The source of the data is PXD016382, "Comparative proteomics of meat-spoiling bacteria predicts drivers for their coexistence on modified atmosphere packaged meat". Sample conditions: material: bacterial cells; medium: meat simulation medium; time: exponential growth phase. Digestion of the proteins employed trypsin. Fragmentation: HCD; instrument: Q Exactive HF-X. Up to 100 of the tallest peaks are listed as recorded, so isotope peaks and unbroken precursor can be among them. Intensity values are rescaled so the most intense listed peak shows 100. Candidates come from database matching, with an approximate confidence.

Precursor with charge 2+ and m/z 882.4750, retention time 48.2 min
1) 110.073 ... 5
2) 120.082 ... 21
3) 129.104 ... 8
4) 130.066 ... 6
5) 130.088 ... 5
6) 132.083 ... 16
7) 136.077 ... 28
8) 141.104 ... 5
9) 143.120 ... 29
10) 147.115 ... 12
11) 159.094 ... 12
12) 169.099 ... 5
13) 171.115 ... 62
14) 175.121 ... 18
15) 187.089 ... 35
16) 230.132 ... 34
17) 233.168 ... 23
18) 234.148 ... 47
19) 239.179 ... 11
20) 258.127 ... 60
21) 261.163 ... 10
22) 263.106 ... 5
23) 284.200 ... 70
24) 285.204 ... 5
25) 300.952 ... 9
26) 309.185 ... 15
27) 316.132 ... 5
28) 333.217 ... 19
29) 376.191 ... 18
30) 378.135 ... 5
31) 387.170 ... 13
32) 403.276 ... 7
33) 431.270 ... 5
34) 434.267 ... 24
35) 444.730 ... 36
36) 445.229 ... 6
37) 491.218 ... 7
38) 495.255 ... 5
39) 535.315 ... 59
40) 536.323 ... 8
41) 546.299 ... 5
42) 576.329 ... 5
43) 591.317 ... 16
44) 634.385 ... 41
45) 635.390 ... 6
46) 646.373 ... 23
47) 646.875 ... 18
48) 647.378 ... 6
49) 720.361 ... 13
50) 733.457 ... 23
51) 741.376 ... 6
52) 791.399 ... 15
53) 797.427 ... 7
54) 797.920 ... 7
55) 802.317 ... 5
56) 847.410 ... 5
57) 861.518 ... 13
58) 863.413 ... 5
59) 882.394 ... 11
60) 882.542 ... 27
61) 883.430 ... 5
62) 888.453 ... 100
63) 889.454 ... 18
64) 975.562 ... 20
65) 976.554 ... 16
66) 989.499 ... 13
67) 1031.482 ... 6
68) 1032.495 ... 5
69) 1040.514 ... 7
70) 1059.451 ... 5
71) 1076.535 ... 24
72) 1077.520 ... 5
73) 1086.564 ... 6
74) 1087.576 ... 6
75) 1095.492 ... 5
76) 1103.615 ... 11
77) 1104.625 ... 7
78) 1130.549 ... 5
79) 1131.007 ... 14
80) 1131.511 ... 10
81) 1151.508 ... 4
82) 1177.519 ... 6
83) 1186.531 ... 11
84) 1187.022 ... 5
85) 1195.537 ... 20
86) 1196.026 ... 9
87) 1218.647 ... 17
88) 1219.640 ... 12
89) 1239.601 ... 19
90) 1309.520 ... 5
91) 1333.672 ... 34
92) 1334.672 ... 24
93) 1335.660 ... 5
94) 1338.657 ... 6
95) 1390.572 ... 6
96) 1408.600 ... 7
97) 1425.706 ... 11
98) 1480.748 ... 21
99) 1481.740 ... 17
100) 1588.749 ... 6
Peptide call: AVLFDDQNQVVTTVSK (0.99)
Mods: none; Monoisotopic mass: 1762.9101 Da; Cleavages seen: 14 of 15; Observed mass: 1762.935 Da
Assigned peaks: imm F = 120.08, y(1)-H2O = 129.10, y(1)-NH3 = 130.09, a(2) = 143.12, y(1) = 147.12, b(2) = 171.12, LF-CO internal = 233.17, y(2) = 234.15, LF internal = 261.16, FD internal = 263.11, b(3) = 284.20, b(3) iso1 = 285.20, y(3) = 333.22, LFD internal = 376.19, FDD internal = 378.14, a(4) = 403.28, b(4) = 431.27, y(4) = 434.27, LFDD internal = 491.22, y(5) = 535.32, y(5) iso1 = 536.32, b(5) = 546.30, y(6) = 634.39, y(6) iso1 = 635.39, y(7) = 733.46, y(14)^2 = 797.43, y(8) = 861.52, y(9) = 975.56, y(10) = 1103.62, y(10) iso1 = 1104.63, y(11) = 1218.65, y(11) iso1 = 1219.64, y(12) = 1333.67, y(12) iso1 = 1334.67, y(13) = 1480.75, y(13) iso1 = 1481.74